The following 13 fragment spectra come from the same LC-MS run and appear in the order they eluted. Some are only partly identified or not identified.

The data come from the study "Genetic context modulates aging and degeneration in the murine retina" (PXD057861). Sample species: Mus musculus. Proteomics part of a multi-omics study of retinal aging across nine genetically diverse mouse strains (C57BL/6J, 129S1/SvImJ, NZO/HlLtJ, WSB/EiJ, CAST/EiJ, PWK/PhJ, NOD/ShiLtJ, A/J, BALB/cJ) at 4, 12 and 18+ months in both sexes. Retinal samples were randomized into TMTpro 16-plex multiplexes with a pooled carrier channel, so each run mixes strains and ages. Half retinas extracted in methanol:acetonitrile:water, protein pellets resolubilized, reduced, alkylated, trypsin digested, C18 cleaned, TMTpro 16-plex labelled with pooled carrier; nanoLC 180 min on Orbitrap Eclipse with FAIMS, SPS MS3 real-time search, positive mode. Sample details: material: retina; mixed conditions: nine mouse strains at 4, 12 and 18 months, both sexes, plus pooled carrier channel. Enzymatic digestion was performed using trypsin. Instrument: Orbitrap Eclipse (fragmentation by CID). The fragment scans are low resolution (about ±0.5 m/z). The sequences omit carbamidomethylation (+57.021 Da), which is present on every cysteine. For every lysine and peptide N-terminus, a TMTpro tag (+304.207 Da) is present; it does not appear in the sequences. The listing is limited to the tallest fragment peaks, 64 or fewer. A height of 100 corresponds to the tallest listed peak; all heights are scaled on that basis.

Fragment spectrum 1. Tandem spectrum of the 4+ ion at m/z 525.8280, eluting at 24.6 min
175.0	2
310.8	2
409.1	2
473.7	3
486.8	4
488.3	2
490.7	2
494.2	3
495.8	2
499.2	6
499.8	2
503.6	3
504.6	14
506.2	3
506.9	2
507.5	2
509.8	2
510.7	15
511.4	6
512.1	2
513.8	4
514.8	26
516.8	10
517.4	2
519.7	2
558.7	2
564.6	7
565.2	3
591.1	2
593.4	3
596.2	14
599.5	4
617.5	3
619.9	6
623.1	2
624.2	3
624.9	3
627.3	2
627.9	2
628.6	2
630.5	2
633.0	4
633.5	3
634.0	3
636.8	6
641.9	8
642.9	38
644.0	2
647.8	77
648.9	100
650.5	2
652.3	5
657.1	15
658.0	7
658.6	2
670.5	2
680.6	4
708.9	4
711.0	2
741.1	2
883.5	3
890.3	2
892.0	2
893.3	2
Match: none found
Measured neutral mass: 2099.283 Da

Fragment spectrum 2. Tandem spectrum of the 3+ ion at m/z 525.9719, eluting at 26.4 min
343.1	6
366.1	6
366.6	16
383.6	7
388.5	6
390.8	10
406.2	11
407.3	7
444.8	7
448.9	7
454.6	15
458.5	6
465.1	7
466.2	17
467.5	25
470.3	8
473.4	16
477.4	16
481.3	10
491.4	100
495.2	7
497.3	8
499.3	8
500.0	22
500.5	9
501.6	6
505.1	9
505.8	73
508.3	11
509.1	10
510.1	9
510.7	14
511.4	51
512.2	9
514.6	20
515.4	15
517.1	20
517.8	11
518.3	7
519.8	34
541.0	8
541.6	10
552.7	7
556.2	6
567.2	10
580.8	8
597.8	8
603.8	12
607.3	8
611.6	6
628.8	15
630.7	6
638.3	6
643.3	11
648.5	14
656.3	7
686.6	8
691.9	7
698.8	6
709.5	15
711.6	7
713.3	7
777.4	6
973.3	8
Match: unassigned
Measured neutral mass: 1574.894 Da

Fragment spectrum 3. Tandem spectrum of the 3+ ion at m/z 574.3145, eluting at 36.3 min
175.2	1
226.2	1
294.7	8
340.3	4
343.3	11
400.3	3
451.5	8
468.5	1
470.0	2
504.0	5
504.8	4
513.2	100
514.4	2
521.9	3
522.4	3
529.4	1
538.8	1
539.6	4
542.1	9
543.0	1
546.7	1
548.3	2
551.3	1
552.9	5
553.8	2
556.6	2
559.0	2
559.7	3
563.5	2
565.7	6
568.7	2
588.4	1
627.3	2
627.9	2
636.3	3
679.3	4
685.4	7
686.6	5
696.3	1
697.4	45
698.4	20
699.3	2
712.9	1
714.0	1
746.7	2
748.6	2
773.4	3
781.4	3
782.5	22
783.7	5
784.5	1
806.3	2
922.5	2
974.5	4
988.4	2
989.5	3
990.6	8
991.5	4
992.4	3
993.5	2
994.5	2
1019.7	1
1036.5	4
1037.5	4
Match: YGGDPQNPHK
Estimated confidence: 0.85
Close rivals: another sequence or form, 0.15
Mods: only the fixed ones; Precursor mass error: +1.6 ppm; Intensity explained: 58%; Bond coverage: 4 of 9; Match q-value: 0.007; Measured neutral mass: 1719.922 Da
Peak annotations:
- 343.3: y3++
- 451.5: y1
- 513.2: y6++
- 685.4: y3
- 697.4: b4
- 698.4: b4 isotope
- 782.5: y4-NH3
- 922.5: b6
- 1036.5: b7

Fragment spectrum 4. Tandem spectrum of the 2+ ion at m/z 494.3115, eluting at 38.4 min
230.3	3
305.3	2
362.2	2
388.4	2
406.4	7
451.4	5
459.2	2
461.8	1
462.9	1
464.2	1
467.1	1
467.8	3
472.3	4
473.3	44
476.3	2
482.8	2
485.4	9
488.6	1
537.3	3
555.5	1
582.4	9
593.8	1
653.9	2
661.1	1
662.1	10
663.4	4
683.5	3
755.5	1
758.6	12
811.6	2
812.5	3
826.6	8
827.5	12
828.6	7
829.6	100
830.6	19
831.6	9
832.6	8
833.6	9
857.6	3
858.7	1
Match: unassigned
Measured neutral mass: 986.608 Da

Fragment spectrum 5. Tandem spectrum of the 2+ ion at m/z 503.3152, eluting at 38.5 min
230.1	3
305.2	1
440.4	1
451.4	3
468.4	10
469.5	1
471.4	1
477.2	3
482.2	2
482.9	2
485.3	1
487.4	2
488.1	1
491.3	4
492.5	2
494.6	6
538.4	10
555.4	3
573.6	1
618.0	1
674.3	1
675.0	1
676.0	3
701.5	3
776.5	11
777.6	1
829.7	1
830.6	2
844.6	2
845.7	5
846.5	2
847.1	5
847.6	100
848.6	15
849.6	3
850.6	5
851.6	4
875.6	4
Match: unknown
Measured neutral mass: 1004.616 Da

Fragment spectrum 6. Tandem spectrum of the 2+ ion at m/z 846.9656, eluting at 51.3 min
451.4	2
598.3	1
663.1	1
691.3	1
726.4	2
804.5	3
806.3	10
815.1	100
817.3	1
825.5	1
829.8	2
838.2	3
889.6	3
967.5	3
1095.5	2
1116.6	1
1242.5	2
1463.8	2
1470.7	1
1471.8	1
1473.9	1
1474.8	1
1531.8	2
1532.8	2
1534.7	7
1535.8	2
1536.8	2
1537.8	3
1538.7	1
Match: GTNNLYQM[+15.9949]K
Estimated confidence: 0.90
Mods: oxidation on M8; Precursor mass error: +0.3 ppm; Intensity explained: 12%; Bond coverage: 5 of 8; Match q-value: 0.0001; Measured neutral mass: 1691.917 Da
Peak annotations:
- 451.4: y1
- 598.3: y2
- 691.3: b4
- 726.4: y3
- 804.5: b5
- 838.2: precursor-H2O++
- 889.6: y4
- 967.5: b6
- 1095.5: b7

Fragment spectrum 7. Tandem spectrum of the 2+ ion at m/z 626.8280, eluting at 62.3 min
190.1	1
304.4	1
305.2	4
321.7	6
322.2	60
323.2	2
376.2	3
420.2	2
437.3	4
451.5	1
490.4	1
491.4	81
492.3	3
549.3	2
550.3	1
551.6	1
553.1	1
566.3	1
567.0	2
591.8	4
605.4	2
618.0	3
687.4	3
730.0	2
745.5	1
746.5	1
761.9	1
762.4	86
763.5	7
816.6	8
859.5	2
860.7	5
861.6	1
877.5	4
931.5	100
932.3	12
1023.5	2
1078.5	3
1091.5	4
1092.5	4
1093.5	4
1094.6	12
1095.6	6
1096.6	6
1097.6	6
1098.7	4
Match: ADPVEDFR
Estimated confidence: 0.99
Mods: only the fixed ones; Precursor mass error: -0.4 ppm; Intensity explained: 81%; Bond coverage: 6 of 7; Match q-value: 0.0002; Measured neutral mass: 1251.641 Da
Peak annotations:
- 305.2: y2-NH3
- 322.2: y2
- 376.2: b1
- 437.3: y3
- 491.4: b2
- 492.3: b2 isotope
- 618.0: precursor-H2O++
- 687.4: b4
- 762.4: y6
- 763.5: y6 isotope
- 816.6: b5
- 859.5: y7-H2O
- 877.5: y7
- 931.5: b6
- 932.3: b6 isotope
- 1078.5: b7

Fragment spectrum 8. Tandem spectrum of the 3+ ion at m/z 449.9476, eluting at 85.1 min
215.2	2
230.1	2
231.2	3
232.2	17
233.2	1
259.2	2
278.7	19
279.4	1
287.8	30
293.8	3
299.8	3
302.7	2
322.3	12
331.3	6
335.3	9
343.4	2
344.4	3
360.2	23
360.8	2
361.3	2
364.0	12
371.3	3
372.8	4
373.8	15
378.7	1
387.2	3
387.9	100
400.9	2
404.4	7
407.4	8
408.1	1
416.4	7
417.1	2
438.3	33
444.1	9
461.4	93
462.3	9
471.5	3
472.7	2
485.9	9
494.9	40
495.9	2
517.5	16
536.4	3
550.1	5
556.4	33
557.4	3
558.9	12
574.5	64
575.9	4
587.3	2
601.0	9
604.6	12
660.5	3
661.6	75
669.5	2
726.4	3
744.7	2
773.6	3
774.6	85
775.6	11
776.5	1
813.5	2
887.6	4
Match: VISGILTQGR
Estimated confidence: 0.99
Mods: only the fixed ones; Precursor mass error: +0.2 ppm; Intensity explained: 76%; Bond coverage: 8 of 9; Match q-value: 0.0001; Measured neutral mass: 1346.821 Da
Peak annotations:
- 232.2: y2
- 287.8: y5++
- 335.3: y6-H2O++
- 343.4: y3-NH3
- 344.4: y6++
- 360.2: y3
- 364.0: y7-H2O++
- 372.8: y7++
- 387.9: b5++
- 404.4: b1
- 407.4: y8-H2O++
- 416.4: y8++
- 461.4: y4
- 462.3: y4 isotope
- 485.9: b7-H2O++
- 494.9: b7++
- 517.5: b2
- 550.1: b8-H2O++
- 558.9: b8++
- 574.5: y5
- 604.6: b3
- 661.6: b4
- 774.6: b5
- 775.6: b5 isotope
- 813.5: y8-H2O
- 887.6: b6

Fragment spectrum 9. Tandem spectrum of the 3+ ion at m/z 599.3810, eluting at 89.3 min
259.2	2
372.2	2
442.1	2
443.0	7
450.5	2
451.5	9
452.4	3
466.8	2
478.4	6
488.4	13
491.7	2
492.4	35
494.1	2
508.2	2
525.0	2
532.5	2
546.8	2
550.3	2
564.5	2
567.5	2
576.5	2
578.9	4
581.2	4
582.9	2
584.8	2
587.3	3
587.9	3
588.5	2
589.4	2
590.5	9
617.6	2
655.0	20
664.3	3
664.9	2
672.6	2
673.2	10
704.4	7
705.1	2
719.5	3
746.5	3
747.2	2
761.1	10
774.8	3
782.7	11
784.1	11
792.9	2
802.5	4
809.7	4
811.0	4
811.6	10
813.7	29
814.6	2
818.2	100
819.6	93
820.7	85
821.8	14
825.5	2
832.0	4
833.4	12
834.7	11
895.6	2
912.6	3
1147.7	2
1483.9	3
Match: FKVPVEVLTR
Estimated confidence: 0.99
Mods: only the fixed ones; Precursor mass error: -0.3 ppm; Intensity explained: 25%; Bond coverage: 8 of 9; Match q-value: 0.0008; Measured neutral mass: 1795.121 Da
Peak annotations:
- 372.2: y3-NH3
- 488.4: y4
- 492.4: b3++
- 590.5: b5++
- 655.0: b6++
- 673.2: y9++
- 704.4: b7++
- 761.1: b8++
- 802.5: b9-H2O++
- 811.6: b9++
- 813.7: y7
- 814.6: y7 isotope
- 912.6: y8

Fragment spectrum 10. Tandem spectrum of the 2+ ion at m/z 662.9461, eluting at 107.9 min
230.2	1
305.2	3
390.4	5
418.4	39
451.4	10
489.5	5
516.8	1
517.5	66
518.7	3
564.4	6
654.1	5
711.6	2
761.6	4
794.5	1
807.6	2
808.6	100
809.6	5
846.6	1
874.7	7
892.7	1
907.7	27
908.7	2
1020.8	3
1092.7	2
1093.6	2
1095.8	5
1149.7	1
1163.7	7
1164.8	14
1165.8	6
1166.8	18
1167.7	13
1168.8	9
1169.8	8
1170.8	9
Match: no peptide assigned
Measured neutral mass: 1323.878 Da

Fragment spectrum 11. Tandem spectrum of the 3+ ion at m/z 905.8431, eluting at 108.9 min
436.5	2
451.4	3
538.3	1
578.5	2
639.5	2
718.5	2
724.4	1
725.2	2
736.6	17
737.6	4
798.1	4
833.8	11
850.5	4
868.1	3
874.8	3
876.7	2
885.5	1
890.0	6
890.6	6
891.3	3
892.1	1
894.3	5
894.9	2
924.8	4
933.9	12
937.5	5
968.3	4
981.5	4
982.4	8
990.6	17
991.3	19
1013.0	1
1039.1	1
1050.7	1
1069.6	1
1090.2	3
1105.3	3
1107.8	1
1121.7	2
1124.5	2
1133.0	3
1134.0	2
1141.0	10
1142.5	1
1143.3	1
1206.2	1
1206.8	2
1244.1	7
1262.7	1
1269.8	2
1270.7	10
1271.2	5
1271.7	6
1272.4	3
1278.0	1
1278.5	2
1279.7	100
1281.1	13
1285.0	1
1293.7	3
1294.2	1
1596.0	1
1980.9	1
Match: unknown
Measured neutral mass: 2714.507 Da

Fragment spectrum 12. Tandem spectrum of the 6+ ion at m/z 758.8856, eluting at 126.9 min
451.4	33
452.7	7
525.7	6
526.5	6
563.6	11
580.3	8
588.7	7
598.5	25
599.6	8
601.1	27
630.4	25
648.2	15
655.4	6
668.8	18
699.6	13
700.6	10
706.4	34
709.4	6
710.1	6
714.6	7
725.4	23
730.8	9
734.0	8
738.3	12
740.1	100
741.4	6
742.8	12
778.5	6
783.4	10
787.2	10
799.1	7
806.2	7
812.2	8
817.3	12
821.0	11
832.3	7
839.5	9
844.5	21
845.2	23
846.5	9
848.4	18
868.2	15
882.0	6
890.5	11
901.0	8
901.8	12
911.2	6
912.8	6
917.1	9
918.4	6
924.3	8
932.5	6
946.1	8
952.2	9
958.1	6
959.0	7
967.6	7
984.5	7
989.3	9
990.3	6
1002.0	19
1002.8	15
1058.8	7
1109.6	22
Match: EALKDEYDDLSDLTPAQQETLSDWDSQFTFK
Estimated confidence: 0.90
Mods: only the fixed ones; Precursor mass error: +0.2 ppm; Intensity explained: 20%; Bond coverage: 9 of 30; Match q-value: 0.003; Measured neutral mass: 4547.270 Da
Peak annotations:
- 451.4: y1
- 598.5: y2
- 599.6: y2 isotope
- 648.2: b6++
- 699.6: y3
- 787.2: b8++
- 839.5: y11++
- 844.5: b9++
- 846.5: y4
- 1002.0: b12++

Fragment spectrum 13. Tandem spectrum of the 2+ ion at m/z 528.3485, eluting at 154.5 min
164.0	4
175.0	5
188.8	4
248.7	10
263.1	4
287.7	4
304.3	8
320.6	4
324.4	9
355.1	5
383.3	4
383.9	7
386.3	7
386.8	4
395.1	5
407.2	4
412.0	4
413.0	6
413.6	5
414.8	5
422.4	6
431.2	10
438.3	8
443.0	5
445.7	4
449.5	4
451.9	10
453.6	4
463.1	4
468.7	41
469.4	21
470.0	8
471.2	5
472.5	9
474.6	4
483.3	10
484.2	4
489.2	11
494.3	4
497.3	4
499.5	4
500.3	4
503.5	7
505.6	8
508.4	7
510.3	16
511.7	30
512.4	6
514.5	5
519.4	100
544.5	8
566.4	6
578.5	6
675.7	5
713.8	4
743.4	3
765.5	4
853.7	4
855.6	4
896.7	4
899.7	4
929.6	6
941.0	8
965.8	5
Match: no reliable match
Measured neutral mass: 1054.682 Da